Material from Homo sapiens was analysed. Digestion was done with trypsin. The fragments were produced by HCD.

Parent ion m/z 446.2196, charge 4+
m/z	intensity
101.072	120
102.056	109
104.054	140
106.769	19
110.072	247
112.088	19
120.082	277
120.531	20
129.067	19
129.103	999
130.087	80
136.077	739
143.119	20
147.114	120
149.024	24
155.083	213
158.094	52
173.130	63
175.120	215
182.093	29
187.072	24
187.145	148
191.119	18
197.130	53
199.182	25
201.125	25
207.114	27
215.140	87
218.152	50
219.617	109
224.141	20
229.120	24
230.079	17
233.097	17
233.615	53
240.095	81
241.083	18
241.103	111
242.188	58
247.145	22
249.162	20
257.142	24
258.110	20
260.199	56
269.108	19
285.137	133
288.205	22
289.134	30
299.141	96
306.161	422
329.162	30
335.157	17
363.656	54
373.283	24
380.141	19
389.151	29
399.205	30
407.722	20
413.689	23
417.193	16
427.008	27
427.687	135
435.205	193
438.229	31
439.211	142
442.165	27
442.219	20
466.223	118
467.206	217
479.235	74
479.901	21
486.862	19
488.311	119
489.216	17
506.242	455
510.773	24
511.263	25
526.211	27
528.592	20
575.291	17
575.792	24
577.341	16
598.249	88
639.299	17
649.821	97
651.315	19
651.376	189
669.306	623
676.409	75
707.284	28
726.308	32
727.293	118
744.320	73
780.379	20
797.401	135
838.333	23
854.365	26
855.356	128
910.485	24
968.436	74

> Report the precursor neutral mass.
1780.849 Da, where the mass equals 4 times (m/z − 1.00728).

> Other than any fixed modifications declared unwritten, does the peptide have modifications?
The answer is no.

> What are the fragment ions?
136.077 -> Y immonium, 669.306 -> y5, 506.242 -> y4, 306.161 -> y2, 120.082 -> F immonium, 110.072 -> H immonium, 467.206 -> b4-NH3, 175.120 -> y1, 435.205 -> y3, 104.054 -> M immonium, 427.687 -> b7-H2O²⁺, 797.401 -> y6, 285.137 -> internal-FH, 855.356 -> b7-NH3, 101.072 -> a1, 466.223 -> b4-H2O, 727.293 -> b6-NH3, 102.056 -> E immonium, 649.821 -> y10²⁺, 598.249 -> b5-NH3, 479.235 -> y11³⁺, 968.436 -> b8-NH3, 744.320 -> b6, 242.188 -> internal-LK, 363.656 -> b6-H2O²⁺, 233.615 -> b4-H2O²⁺, 158.094 -> y1-NH3, 726.308 -> b6-H2O, 289.134 -> y2-NH3, 399.205 -> y6²⁺, 329.162 -> b3-H2O, 389.151 -> internal-MEQ, 182.093 -> b2-H2O, 526.211 -> internal-HMEQ, 854.365 -> b7-H2O, 511.263 -> y8-NH3²⁺, 910.485 -> y7, 257.142 -> internal-FH-CO, 510.773 -> y8-H2O²⁺, 780.379 -> y6-NH3, 258.110 -> internal-EQ, 269.108 -> internal-HM, 112.088 -> R-NH3 immonium, 489.216 -> y4-NH3, 335.157 -> y5²⁺, 575.291 -> y9-H2O²⁺, 417.193 -> y3-H2O

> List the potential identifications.
QAFHMEQLKYAEMR
Certainty: secure
Lower-ranked matches: none close

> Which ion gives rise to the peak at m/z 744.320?
The peak at m/z 744.320 belongs to b6, i.e. the first 6 residues (QAFHME), charge 1+.

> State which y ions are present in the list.
y1, y2, y3, y4, y5, y6, y7, y10 and y11.

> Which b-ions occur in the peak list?
b6.

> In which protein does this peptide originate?
SWI/SNF complex subunit SMARCC2 (SMARCC2, Q8TAQ2), residues 932 to 945.